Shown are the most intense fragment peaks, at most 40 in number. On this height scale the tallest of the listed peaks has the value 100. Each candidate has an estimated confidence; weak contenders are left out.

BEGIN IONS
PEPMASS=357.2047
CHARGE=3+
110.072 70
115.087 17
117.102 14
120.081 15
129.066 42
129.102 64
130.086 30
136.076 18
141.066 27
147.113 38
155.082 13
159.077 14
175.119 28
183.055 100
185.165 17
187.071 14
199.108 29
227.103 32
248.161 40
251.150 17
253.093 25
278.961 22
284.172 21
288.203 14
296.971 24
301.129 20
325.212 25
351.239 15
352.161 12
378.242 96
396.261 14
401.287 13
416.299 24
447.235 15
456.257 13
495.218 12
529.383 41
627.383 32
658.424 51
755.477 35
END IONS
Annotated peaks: 147.113 [y1 +K] | 416.299 [y3 +IR] | 529.383 [y4 +I] | 658.424 [y5 +E] | 755.477 [y6 +P] | 378.242 [y6²⁺] | 129.066 [b2 +GA] | 129.102 [y1-H2O] | 130.086 [y1-NH3]
Rank 1: GAADPEIIRK
P(correct): 99%
Modifications: none
Chemical formula: C46H80N14O15
Mass error: -0.5 ppm
Matched intensity: 36%
Precursor neutral mass: 1068.592 Da
Residues the ladder does not order: G1-A2, A3-D4, I8-R9

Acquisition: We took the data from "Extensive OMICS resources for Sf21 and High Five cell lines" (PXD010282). Organisms in this study: Spodoptera frugiperda and Trichoplusia ni. Sample conditions: strain: Sf21; material: cells; extract: tryptic peptides, high pH reversed-phase prefractionated; method: MaxQuant Andromeda peak list, HCD FTMS. Digestion was done with trypsin. Fragment m/z values are singly charged equivalents where a charge could be assigned, and as recorded otherwise.